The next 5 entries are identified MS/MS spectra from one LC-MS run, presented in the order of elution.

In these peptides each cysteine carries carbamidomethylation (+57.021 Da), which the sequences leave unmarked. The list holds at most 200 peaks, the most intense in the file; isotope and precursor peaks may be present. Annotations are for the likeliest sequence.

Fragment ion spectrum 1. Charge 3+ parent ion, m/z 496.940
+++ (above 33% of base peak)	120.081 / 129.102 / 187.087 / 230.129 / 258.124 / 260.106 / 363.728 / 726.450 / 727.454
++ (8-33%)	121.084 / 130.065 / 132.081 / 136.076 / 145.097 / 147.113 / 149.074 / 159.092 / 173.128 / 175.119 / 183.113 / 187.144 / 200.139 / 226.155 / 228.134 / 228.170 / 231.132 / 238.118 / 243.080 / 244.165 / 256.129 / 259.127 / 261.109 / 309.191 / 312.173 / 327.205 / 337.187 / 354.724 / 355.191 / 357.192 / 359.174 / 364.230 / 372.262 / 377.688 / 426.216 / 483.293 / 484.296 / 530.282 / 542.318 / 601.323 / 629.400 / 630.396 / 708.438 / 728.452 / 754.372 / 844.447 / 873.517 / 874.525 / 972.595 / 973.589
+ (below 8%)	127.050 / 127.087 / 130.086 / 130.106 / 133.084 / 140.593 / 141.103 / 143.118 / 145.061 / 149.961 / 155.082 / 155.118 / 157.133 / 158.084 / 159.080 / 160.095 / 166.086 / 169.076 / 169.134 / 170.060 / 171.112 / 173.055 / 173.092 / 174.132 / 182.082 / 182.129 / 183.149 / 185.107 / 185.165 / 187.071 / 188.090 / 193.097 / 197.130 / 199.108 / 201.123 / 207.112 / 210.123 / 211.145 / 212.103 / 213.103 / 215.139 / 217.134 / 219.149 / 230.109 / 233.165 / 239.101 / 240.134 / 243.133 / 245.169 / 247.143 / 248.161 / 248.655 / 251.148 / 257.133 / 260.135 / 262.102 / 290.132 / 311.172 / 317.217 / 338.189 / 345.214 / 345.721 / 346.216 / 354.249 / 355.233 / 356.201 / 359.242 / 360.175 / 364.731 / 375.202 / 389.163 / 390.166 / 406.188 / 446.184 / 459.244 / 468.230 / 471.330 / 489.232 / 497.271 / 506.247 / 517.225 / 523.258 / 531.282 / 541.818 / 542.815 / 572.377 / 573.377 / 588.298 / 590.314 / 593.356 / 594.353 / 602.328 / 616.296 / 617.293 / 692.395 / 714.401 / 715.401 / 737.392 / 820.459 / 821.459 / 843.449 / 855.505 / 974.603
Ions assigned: 120.081 (imm. F); 121.084 (imm. F iso1); 129.102 (y1-H2O); 130.086 (y1-NH3); 130.106 (y1-H2O iso1); 147.113 (y1); 159.092 (imm. W); 160.095 (imm. W iso1); 226.155 (y2-H2O); 230.129 (a2); 231.132 (a2 iso1); 238.118 (internal PGT-H2O); 244.165 (y2); 245.169 (y2 iso1); 256.129 (internal PGT); 257.133 (internal PGT iso1); 258.124 (b2); 259.127 (b2 iso1); 260.135 (b2 iso2); 354.249 (y3-H2O); 354.724 (y7-H2O++); 355.233 (y3-NH3); 359.174 (internal MQV); 360.175 (internal MQV iso1); 363.728 (y7++); 364.230 (y7++ iso1); 364.731 (y7++ iso2); 372.262 (y3); 375.202 (internal QVF); 389.163 (b3); 390.166 (b3 iso1); 446.184 (internal WMQ); 471.330 (y4); 483.293 (internal PGTVK); 484.296 (internal PGTVK iso1); 489.232 (a4); 506.247 (internal MQVF); 517.225 (b4); 541.818 (y10-H2O++); 542.318 (y10-NH3++); 542.815 (y10-NH3++ iso1); 572.377 (y5); 573.377 (y5 iso1); 588.298 (a5); 616.296 (b5); 617.293 (b5 iso1); 629.400 (y6); 630.396 (y6 iso1); 708.438 (y7-H2O); 726.450 (y7); 727.454 (y7 iso1); 728.452 (y7 iso2); 855.505 (y8-H2O); 873.517 (y8); 874.525 (y8 iso1); 972.595 (y9); 973.589 (y9 iso1); 974.603 (y9 iso2)
Best hit: AWMQVFPGTVKPK, 0.99
Molecular formula: C71H109N17O16S; Calculated monoisotopic mass: 1487.7959 Da; Species: Mycobacterium tuberculosis

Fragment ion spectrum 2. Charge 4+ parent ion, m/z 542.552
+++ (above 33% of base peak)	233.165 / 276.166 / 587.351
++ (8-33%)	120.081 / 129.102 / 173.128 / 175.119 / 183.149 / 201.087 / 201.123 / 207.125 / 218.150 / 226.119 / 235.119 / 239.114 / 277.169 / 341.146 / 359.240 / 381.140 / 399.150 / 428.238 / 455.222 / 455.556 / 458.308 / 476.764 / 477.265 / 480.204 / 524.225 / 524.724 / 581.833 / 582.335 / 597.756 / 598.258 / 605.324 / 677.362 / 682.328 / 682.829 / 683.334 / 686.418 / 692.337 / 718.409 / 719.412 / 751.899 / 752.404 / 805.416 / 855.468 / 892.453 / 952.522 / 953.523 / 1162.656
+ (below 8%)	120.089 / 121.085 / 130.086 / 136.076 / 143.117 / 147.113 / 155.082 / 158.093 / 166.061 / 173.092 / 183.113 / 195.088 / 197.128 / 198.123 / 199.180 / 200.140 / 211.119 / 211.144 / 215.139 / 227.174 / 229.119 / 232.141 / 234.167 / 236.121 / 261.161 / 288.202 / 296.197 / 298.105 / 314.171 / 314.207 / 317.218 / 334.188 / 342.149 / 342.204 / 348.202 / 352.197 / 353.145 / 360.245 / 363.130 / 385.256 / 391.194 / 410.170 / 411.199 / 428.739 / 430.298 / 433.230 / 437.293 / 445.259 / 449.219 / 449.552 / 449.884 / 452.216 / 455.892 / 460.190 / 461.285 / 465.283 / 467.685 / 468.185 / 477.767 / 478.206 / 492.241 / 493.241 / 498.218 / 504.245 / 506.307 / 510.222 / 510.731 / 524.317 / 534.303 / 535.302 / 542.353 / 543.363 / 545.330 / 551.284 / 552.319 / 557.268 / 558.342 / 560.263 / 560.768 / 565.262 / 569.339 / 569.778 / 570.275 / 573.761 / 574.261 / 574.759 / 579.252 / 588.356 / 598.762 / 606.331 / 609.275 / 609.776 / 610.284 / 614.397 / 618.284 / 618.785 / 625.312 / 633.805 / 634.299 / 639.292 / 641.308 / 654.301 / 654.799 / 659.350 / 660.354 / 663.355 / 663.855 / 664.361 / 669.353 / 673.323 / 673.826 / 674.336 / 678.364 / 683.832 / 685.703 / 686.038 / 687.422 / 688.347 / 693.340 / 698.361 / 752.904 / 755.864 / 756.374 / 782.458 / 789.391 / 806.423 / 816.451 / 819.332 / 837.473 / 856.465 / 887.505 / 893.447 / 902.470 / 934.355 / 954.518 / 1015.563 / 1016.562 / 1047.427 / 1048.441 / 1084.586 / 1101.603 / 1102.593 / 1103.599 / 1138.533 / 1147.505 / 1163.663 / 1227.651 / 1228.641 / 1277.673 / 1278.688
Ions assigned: 158.093 (y1-NH3); 173.128 (a2); 175.119 (y1); 183.113 (b2-H2O); 201.123 (b2); 276.166 (y2); 277.169 (y2 iso1); 296.197 (b3-H2O); 314.207 (b3); 334.188 (internal ITH-H2O); 341.146 (internal PQD); 342.149 (internal PQD iso1); 348.202 (internal LPH); 352.197 (internal ITH); 391.194 (y3); 428.238 (y7++); 428.739 (y7++ iso1); 445.259 (internal PLPH); 461.285 (internal LPHL); 465.283 (internal IITH); 476.764 (y8++); 477.265 (y8++ iso1); 477.767 (y8++ iso2); 478.206 (internal HPQD); 492.241 (y4); 493.241 (y4 iso1); 551.284 (internal PQDPL); 558.342 (internal PLPHL); 581.833 (y10++); 582.335 (y10++ iso1); 605.324 (y5); 606.331 (y5 iso1); 677.362 (internal PHLLTD); 678.364 (internal PHLLTD iso1); 718.409 (y6); 719.412 (y6 iso1); 751.899 (y13++); 752.404 (y13++ iso1); 752.904 (y13++ iso2); 855.468 (y7); 856.465 (y7 iso1); 952.522 (y8); 953.523 (y8 iso1); 954.518 (y8 iso2); 1084.586 (b10-H2O); 1102.593 (b10); 1103.599 (b10 iso1); 1162.656 (y10); 1163.663 (y10 iso1)
Best hit: ISIITHPQDPLPHLLTDTR, 0.99
Molecular formula: C97H159N27O29; Calculated monoisotopic mass: 2166.1797 Da; Species: Mycobacterium tuberculosis

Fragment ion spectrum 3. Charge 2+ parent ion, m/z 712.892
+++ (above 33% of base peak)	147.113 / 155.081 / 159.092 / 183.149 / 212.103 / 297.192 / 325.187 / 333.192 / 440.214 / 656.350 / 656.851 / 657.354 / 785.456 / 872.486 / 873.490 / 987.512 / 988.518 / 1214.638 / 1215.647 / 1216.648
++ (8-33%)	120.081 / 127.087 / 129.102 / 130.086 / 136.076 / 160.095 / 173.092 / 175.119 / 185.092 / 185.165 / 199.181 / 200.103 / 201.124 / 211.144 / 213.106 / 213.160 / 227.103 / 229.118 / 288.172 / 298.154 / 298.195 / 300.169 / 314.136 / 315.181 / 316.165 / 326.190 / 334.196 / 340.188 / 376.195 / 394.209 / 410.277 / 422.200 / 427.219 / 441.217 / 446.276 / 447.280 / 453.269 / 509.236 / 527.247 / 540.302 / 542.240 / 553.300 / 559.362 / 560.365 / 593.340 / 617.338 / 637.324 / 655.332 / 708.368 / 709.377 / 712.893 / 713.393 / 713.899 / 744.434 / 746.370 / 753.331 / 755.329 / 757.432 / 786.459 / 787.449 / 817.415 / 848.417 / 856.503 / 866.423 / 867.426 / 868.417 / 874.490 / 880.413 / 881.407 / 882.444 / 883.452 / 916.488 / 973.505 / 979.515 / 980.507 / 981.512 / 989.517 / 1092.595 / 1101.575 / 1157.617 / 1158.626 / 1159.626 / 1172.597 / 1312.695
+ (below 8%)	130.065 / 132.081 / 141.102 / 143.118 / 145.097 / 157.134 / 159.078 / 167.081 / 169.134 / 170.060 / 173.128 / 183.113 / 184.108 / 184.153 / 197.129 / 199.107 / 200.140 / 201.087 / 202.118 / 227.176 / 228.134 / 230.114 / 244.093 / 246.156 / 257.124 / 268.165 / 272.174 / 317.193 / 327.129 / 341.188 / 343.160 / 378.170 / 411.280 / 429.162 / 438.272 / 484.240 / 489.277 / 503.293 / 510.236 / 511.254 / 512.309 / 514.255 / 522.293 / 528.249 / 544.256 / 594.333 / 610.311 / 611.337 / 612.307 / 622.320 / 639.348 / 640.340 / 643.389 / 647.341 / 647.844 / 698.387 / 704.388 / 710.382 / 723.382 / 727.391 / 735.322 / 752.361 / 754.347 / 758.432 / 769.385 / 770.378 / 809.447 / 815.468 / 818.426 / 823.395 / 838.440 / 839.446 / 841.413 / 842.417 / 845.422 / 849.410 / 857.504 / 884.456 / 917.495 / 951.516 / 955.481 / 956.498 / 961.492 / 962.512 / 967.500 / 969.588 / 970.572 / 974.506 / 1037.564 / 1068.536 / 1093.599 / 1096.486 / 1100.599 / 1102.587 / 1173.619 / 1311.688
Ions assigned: 127.087 (internal PG-CO); 129.102 (y1-H2O); 130.086 (y1-NH3); 147.113 (y1); 155.081 (internal PG); 159.092 (imm. W); 160.095 (imm. W iso1); 167.081 (internal SP-H2O); 183.149 (a2); 184.153 (a2 iso1); 185.092 (internal SP); 199.107 (internal PE-CO); 199.181 (internal LL-CO); 201.124 (internal ID-CO); 211.144 (b2); 227.103 (internal PE); 227.176 (internal LL); 228.134 (internal GGI); 229.118 (internal ID); 268.165 (b3); 272.174 (internal LW-CO); 297.192 (a4); 298.195 (a4 iso1); 300.169 (internal LW); 314.136 (internal SPE); 315.181 (y2-H2O); 316.165 (y2-NH3); 325.187 (b4); 326.190 (b4 iso1); 333.192 (y2); 334.196 (y2 iso1); 340.188 (internal PEL); 341.188 (internal PEL iso1); 343.160 (internal GGID); 410.277 (a5); 411.280 (a5 iso1); 427.219 (internal SPEL); 429.162 (internal DSPE); 438.272 (b5); 440.214 (internal PGGID); 441.217 (internal PGGID iso1); 446.276 (y3); 447.280 (y3 iso1); 453.269 (internal PELL); 527.247 (internal PGGIDS); 528.249 (internal PGGIDS iso1); 553.300 (b6); 559.362 (y4); 560.365 (y4 iso1); 622.320 (b7-H2O); 639.348 (internal PELLW); 647.341 (y12-H2O++); 647.844 (y12-NH3++); 656.350 (y12++); 656.851 (y12++ iso1); 657.354 (y12++ iso2); 712.893 (p++); 785.456 (y6); 786.459 (y6 iso1); 787.449 (y6 iso2); 838.440 (a9); 839.446 (a9 iso1); 848.417 (b9-H2O); 849.410 (b9-H2O iso1); 866.423 (b9); 867.426 (b9 iso1); 872.486 (y7); 873.490 (y7 iso1); 874.490 (y7 iso2); 951.516 (a10); 961.492 (b10-H2O); 979.515 (b10); 980.507 (b10 iso1); 981.512 (b10 iso2); 987.512 (y8); 988.518 (y8 iso1); 989.517 (y8 iso2); 1092.595 (b11); 1093.599 (b11 iso1); 1100.599 (y9); 1157.617 (y10); 1158.626 (y10 iso1); 1159.626 (y10 iso2); 1214.638 (y11); 1215.647 (y11 iso1); 1216.648 (y11 iso2); 1311.688 (y12); 1312.695 (y12 iso1)
Best hit: LPGGIDSPELLWK, 0.99
Molecular formula: C67H105N15O19; Calculated monoisotopic mass: 1423.7711 Da; Species: Mycobacterium tuberculosis
Further peaks fit a co-eluting peptide: NPESQAQLVAQGVAEQLSNR, 3+, precursor 713.70. Ions: 175.119 (y1); 212.103 (b2); 376.195 (y3); 489.277 (y4); 617.338 (y5); 746.370 (y6); 755.329 (b7); 817.415 (y7); 868.417 (b8); 916.488 (y8); 973.505 (y9); 1101.575 (y10); 1172.597 (y11)

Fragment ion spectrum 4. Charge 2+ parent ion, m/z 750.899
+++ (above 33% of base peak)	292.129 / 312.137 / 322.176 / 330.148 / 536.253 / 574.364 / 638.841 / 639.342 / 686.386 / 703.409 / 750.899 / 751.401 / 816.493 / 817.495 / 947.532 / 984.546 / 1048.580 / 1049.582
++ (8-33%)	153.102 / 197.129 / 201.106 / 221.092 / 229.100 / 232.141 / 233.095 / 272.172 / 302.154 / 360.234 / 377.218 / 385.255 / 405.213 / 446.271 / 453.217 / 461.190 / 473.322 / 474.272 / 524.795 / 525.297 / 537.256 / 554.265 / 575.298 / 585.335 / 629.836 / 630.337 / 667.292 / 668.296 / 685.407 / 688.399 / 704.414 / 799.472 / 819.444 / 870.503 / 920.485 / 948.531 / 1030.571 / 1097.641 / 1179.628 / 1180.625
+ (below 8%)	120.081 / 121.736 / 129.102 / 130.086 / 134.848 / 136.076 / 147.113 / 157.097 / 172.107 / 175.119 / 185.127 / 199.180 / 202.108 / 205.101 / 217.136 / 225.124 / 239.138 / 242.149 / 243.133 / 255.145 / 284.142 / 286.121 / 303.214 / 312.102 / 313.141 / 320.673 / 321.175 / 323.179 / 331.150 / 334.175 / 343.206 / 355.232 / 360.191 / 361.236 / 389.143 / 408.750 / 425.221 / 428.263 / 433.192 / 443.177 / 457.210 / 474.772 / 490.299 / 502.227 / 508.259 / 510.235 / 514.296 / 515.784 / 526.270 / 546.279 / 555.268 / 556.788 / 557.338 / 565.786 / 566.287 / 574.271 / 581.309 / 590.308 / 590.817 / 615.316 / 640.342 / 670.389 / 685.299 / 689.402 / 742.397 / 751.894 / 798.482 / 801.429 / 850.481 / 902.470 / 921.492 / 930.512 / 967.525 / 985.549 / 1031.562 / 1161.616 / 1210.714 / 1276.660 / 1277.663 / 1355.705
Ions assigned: 129.102 (y1-H2O); 130.086 (y1-NH3); 147.113 (y1); 197.129 (a2); 201.106 (internal PM-CO); 202.108 (internal PM-CO iso1); 205.101 (internal MT-CO); 225.124 (b2); 229.100 (internal PM); 233.095 (internal MT); 243.133 (internal LE); 303.214 (y2); 312.137 (internal PMT-H2O); 313.141 (internal PMT-H2O iso1); 322.176 (b3); 323.179 (b3 iso1); 330.148 (internal PMT); 331.150 (internal PMT iso1); 343.206 (y3-NH3); 360.234 (y3); 361.236 (y3 iso1); 408.750 (y7++); 425.221 (a4); 428.263 (internal TIGR); 453.217 (b4); 461.190 (internal PMTM); 473.322 (y4); 474.272 (y8++); 474.772 (y8++ iso1); 515.784 (y9-H2O++); 524.795 (y9++); 525.297 (y9++ iso1); 526.270 (a5); 536.253 (b5-H2O); 537.256 (b5-H2O iso1); 554.265 (b5); 555.268 (b5 iso1); 557.338 (y5-NH3); 574.271 (internal PMTML); 574.364 (y5); 581.309 (y10-H2O++); 590.308 (y10++); 590.817 (y10++ iso1); 629.836 (y11-H2O++); 630.337 (y11-H2O++ iso1); 638.841 (y11++); 639.342 (y11++ iso1); 667.292 (b6-H2O); 668.296 (b6-H2O iso1); 685.299 (b6); 686.386 (y6-NH3); 703.409 (y6); 704.414 (y6 iso1); 750.899 (p++); 751.401 (p++ iso1); 751.894 (p++ iso2); 798.482 (y7-H2O); 799.472 (y7-NH3); 816.493 (y7); 817.495 (y7 iso1); 930.512 (y8-NH3); 947.532 (y8); 948.531 (y8 iso1); 1030.571 (y9-H2O); 1031.562 (y9-NH3); 1048.580 (y9); 1049.582 (y9 iso1); 1161.616 (y10-H2O); 1179.628 (y10); 1180.625 (y10 iso1); 1276.660 (y11); 1277.663 (y11 iso1)
Best hit: [Gln->pyro-Glu]-QLPMTMLETIGRK, 0.99
Molecular formula: C65H113N17O19S2; Calculated monoisotopic mass: 1499.7840 Da
Further peaks fit a co-eluting peptide: YGALLNAITAEIPR, 2+, precursor 751.42. Ions: 175.119 (y1); 221.092 (b2); 272.172 (y2); 292.129 (b3); 385.255 (y3); 405.213 (b4); 514.296 (y4); 585.335 (y5); 870.503 (y8); 984.546 (y9); 1097.641 (y10); 1210.714 (y11)

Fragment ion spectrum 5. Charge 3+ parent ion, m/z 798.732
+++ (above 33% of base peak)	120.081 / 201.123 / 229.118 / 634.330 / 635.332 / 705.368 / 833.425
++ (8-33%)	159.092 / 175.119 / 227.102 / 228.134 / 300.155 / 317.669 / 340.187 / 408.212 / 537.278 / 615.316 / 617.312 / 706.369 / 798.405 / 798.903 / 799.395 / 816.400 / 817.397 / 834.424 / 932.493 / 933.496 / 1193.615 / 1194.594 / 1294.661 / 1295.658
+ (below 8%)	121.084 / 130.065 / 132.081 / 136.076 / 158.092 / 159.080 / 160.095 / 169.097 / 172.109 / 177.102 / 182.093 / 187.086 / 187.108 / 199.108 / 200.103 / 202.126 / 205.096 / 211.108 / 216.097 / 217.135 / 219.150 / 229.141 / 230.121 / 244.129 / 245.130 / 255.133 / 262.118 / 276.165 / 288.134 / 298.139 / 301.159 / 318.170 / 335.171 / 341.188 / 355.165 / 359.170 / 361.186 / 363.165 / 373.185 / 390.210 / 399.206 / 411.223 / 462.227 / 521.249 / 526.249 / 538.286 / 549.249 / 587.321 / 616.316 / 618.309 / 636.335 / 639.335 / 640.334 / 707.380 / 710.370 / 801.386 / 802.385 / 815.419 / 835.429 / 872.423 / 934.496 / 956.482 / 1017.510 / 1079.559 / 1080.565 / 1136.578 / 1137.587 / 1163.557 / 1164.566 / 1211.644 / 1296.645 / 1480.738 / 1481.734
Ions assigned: 120.081 (imm. F); 121.084 (imm. F iso1); 158.092 (y1-NH3); 159.080 (internal TG); 159.092 (imm. W); 160.095 (imm. W iso1); 169.097 (internal AP); 172.109 (internal QA-CO); 175.119 (y1); 177.102 (internal GF-CO); 199.108 (internal PE-CO); 200.103 (internal QA); 201.123 (a2); 202.126 (a2 iso1); 205.096 (internal GF); 211.108 (b2-H2O); 216.097 (internal NT); 217.135 (internal PF-CO); 227.102 (internal PE); 228.134 (internal VQ); 229.118 (b2); 229.141 (internal VQ iso1); 230.121 (b2 iso1); 245.130 (internal PF); 262.118 (internal FN); 276.165 (y2); 288.134 (internal WT); 298.139 (internal APE); 300.155 (b3); 301.159 (b3 iso1); 317.669 (y5++); 318.170 (y5++ iso1); 340.187 (internal PEL); 341.188 (internal PEL iso1); 359.170 (internal PFN); 361.186 (internal GGFV); 363.165 (internal FNT); 373.185 (y3-NH3); 390.210 (y3); 408.212 (y7-H2O++); 411.223 (internal LAPE); 526.249 (b5); 537.278 (y4); 538.286 (y4 iso1); 615.316 (internal PELAGF); 616.316 (internal PELAGF iso1); 634.330 (y5); 635.332 (y5 iso1); 636.335 (y5 iso2); 639.335 (b6); 640.334 (b6 iso1); 705.368 (y6); 706.369 (y6 iso1); 707.380 (y6 iso2); 710.370 (b7); 815.419 (y7-H2O); 816.400 (y7-NH3); 817.397 (y7-NH3 iso1); 833.425 (y7); 834.424 (y7 iso1); 835.429 (y7 iso2); 932.493 (y8); 933.496 (y8 iso1); 934.496 (y8 iso2); 1079.559 (y9); 1080.565 (y9 iso1); 1136.578 (y10); 1137.587 (y10 iso1); 1193.615 (y11); 1294.661 (y12); 1295.658 (y12 iso1); 1296.645 (y12 iso2); 1480.738 (y13)
Best hit: DLAPELAGFWTGGFVQAPFNTR, 0.99
Molecular formula: C112H160N28O31; Calculated monoisotopic mass: 2393.1804 Da; Species: Mycobacterium tuberculosis

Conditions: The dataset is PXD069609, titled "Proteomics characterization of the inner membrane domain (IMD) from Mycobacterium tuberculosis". Sampled organism(s): Mycobacterium tuberculosis TBR27. Membrane domains of Mycobacterium tuberculosis were separated by sucrose density gradient into the inner membrane domain (IMD) and the conventional plasma membrane-cell wall fraction (PM-CW). Proteomes were compared in biological triplicates. A separate IP experiment used PyrD-HA to purify IMD vesicles, with wild-type as negative control. Sample conditions: material: inner membrane domain fraction; medium: Middlebrook 7H9 with OADC. Proteolysis was carried out with trypsin. Data were collected on Q Exactive.